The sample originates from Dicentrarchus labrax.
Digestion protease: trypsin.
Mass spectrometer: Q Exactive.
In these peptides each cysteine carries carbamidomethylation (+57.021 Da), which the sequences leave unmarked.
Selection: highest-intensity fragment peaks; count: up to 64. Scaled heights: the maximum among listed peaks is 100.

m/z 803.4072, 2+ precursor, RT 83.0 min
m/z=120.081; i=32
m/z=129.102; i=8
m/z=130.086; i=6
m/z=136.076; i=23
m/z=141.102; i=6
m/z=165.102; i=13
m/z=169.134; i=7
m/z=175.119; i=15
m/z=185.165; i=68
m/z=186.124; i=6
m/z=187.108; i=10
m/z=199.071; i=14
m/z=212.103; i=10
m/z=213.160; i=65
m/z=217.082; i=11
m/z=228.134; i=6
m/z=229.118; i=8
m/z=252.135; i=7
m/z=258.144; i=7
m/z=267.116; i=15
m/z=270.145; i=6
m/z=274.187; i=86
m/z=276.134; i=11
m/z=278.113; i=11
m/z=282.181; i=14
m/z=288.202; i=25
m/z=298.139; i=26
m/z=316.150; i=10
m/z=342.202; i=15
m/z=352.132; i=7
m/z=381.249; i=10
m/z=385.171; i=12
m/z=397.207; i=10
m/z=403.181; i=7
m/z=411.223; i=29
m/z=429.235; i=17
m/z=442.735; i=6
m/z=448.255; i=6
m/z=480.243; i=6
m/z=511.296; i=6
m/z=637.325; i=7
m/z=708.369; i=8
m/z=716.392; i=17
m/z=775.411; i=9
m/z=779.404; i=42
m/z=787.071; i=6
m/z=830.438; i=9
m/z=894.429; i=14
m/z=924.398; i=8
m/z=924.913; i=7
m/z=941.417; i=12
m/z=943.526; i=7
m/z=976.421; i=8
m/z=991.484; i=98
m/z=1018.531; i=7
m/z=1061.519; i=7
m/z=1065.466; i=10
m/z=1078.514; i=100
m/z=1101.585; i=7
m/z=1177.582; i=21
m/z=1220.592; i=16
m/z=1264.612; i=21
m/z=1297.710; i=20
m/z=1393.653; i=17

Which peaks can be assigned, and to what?
175.119 y1 | 274.187 y2 | 637.325 y5 | 708.369 y6 | 779.404 y7 | 894.429 y8 | 991.484 y9 | 1078.514 y10 | 1177.582 y11 | 1264.612 y12 | 1393.653 y13 | 213.160 b2 | 342.202 b3 | 429.235 b4 | 411.223 b4-H2O | 185.165 a2 | 187.108 internal SV | 199.071 internal ES-H2O | 217.082 internal ES | 229.118 internal VE | 298.139 internal VES-H2O | 316.150 internal VES | 403.181 internal ESVS | 120.081 imm F

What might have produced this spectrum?
IVESVSPDAAFTDVR
Conf.: 0.99